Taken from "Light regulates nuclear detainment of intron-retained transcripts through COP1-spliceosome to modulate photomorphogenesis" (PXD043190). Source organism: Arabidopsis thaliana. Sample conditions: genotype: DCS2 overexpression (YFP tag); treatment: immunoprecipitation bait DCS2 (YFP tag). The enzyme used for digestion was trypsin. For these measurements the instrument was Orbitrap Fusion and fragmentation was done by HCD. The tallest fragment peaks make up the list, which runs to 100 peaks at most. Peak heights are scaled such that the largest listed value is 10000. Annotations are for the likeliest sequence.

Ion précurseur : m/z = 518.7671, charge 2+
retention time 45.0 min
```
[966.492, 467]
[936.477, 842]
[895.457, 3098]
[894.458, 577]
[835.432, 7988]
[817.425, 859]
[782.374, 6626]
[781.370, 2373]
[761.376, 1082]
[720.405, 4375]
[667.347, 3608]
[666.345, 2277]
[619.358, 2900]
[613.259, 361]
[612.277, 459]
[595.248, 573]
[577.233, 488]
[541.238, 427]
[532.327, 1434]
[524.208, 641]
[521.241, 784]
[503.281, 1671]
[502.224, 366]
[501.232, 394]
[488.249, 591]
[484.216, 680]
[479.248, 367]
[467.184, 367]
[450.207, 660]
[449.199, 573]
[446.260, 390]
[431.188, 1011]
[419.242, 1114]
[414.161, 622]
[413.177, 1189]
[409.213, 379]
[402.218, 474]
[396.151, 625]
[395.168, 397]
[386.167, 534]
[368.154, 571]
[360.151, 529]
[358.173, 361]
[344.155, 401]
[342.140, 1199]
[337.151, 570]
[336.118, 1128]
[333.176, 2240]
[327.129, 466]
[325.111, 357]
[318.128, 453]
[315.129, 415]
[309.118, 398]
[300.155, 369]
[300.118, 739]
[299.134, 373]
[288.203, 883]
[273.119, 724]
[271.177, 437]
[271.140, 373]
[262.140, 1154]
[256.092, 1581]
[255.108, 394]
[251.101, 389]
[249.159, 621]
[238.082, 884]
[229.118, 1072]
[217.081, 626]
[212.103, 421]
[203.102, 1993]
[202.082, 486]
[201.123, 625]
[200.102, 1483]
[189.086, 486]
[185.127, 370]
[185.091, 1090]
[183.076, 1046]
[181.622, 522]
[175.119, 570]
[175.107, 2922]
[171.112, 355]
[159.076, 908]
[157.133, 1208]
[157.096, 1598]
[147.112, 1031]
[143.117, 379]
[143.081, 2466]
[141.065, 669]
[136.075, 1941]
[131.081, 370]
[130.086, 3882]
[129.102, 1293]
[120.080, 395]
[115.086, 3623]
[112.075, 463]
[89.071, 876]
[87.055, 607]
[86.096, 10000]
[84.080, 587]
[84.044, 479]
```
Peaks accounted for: immonium K-NH3 84.080, immonium L/I 86.096, a(2) 115.086, y(1)-H2O 129.102, y(1)-NH3 130.086, immonium Y 136.075, b(2) 143.081, y(1) 147.112, y(2) 262.140, internal-AID 300.155, y(3) 333.176, internal-DYG 336.118, y(4) 446.260, internal-IDYG 449.199, y(5) 503.281, y(6) 666.345, y(7) 781.370, y(8) 894.458
Matches:
1. AAIDYGIADK (0.99)
Formula: C46H73N11O16
Monoisotopic mass: 1035.5237 Da
Mass error: -3.9 ppm
Cleavages seen: 8 of 9
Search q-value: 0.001
Observed mass: 1035.520 Da
Order not shown by the fragments: none